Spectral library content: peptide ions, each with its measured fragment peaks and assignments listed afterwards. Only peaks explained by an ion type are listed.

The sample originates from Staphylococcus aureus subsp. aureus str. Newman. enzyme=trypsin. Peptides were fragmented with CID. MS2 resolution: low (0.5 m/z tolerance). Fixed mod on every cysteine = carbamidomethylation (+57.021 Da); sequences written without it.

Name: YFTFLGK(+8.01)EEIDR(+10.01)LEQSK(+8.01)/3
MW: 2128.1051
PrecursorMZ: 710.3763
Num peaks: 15
283.10 90 a2
503.77 44 y8^2
601.16 164 y15-18^3
607.15 207 y15^3
632.92 36 y10^2
656.08 152 y16^3
701.10 75 y11^2
729.33 232 b6 or y12^2
778.51 46 y6
786.08 277 y13^2
859.39 209 y14^2
865.65 45 b7
910.15 999 y15^2
983.77 121 y16^2
988.26 61 b16^2
Chance of being right: 99%